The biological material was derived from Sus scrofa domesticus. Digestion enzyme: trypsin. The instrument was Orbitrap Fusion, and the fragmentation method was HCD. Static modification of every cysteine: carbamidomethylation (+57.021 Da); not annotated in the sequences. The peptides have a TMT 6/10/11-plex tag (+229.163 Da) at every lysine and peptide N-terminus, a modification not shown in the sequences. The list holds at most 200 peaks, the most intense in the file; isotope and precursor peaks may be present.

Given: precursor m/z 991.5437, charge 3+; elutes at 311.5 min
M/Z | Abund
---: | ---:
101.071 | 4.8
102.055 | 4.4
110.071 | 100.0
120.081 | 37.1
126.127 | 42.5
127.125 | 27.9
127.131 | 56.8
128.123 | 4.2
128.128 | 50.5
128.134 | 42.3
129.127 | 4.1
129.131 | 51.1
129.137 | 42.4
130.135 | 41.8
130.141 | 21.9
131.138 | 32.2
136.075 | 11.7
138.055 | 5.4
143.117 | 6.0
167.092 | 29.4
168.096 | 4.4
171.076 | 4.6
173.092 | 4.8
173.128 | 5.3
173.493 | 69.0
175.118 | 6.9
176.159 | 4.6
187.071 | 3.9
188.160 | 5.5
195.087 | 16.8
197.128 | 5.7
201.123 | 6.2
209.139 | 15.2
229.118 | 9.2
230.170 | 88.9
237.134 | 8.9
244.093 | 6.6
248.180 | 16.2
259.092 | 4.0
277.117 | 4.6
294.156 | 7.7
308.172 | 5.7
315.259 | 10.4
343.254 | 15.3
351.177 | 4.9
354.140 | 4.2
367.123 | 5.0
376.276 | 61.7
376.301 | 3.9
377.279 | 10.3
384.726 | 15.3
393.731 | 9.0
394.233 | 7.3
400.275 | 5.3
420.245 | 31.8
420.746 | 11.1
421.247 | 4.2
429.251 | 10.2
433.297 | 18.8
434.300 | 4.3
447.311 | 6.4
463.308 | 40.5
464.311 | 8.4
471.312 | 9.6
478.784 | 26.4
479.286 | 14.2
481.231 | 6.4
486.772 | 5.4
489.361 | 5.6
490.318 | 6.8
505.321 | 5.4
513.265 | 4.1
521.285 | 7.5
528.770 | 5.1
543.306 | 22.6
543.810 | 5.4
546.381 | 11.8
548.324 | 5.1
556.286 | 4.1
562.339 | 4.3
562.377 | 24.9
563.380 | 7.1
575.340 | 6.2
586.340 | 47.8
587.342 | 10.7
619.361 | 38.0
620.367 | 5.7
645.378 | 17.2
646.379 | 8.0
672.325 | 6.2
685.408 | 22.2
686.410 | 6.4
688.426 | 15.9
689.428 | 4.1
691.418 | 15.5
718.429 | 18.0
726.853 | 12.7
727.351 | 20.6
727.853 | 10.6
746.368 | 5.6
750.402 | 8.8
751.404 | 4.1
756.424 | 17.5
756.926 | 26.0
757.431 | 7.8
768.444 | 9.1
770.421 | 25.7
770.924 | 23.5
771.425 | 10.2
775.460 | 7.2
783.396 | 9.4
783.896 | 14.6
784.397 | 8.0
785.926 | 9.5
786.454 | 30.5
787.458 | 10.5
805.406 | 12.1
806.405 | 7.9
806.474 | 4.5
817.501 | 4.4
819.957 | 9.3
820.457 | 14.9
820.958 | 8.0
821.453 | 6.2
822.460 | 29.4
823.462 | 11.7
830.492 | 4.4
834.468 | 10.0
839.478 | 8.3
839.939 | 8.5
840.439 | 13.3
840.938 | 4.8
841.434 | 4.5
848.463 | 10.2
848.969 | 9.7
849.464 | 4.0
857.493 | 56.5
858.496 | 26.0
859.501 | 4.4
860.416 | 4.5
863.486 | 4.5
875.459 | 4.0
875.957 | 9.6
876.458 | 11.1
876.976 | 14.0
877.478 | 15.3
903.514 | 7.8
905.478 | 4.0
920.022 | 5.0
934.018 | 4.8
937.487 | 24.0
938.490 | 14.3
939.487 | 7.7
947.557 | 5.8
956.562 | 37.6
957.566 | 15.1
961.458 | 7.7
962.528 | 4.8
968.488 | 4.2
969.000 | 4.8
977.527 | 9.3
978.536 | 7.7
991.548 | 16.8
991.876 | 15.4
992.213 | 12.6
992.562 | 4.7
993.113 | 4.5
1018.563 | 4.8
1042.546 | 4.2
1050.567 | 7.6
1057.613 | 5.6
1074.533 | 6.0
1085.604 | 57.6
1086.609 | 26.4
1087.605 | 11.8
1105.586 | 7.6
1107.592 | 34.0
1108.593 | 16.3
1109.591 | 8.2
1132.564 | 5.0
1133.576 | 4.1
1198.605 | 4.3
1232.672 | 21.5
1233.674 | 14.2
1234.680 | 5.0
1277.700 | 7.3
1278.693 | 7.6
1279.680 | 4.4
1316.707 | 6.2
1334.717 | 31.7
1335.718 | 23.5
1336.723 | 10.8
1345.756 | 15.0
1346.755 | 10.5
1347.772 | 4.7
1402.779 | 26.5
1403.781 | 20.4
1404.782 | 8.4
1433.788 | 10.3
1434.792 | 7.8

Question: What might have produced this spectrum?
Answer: LGADVTAVEFLGHVGGIGIDMEVSK
Estimated probability: 99%

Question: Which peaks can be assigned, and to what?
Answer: 102.06 imm(E); 110.07 imm(H); 120.08 imm(F); 126.13 tag reporter; 127.13 tag reporter; 127.13 tag reporter; 128.12 tag reporter; 128.13 tag reporter; 128.13 tag reporter; 129.13 tag reporter; 129.13 tag reporter; 129.14 tag reporter; 130.14 tag reporter; 130.14 tag reporter; 131.14 tag reporter; 167.09 int. GH-CO; 168.10 int. GH-CO isotope; 173.09 int. TA; 173.13 int. VT-CO; 187.07 int. AD; 195.09 int. GH; 201.12 int. VT; 209.14 int. HV-CO; 229.12 int. VE; 230.17 cleaved tag; 237.13 int. HV; 244.09 int. GAD; 277.12 int. EF; 294.16 int. GHV; 308.17 int. LGH; 315.26 a1; 343.25 b1; 351.18 int. GHVG; 376.28 y1; 377.28 y1 isotope; 400.28 b2; 463.31 y2; 464.31 y2 isotope; 471.31 b3; 562.38 y3; 563.38 y3 isotope; 586.34 b4; 587.34 b4 isotope; 685.41 b5; 686.41 b5 isotope; 691.42 y4; 768.44 b6-H2O; 770.42 b13++; 770.92 b13++ isotope; 771.43 b13++ 2nd isotope; 785.93 y13++; 786.45 b6; 787.46 b6 isotope; 819.96 b14++; 820.46 b14++ isotope; 820.96 b14++ 2nd isotope; 821.45 b14++ 3rd isotope; 822.46 y5; 823.46 y5 isotope; 839.48 b7-H2O; 848.46 b15++; 848.97 b15++ isotope; 849.46 b15++ 2nd isotope; 857.49 b7; 858.50 b7 isotope; 859.50 b7 2nd isotope; 876.98 b16++; 877.48 b16++ isotope; 937.49 y6; 938.49 y6 isotope; 939.49 y6 2nd isotope; 956.56 b8; 957.57 b8 isotope; 991.55 p+++; 991.88 p+++ isotope; 992.21 p+++ 2nd isotope; 1018.56 b19++; 1050.57 y7; 1057.61 a9; 1085.60 b9; 1086.61 b9 isotope; 1087.61 b9 2nd isotope; 1107.59 y8; 1108.59 y8 isotope; 1109.59 y8 2nd isotope; 1232.67 b10; 1233.67 b10 isotope; 1234.68 b10 2nd isotope; 1277.70 y10; 1278.69 y10 isotope; 1316.71 y11-H2O; 1334.72 y11; 1335.72 y11 isotope; 1336.72 y11 2nd isotope; 1345.76 b11; 1346.76 b11 isotope; 1402.78 b12; 1403.78 b12 isotope; 1404.78 b12 2nd isotope; 1433.79 y12; 1434.79 y12 isotope

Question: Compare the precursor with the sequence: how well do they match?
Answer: Calculation gives m/z 991.5438, hence an error of -0.1 ppm.

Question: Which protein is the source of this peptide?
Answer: Dihydrolipoyl dehydrogenase (A0A8D1KVU4), residues 235 to 259; number of other genes with the same peptide: 5.

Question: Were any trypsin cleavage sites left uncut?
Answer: No missed cleavages.

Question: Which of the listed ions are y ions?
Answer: y1, y2, y3, y4, y5, y6, y7, y8, y10, y11, y12 and y13.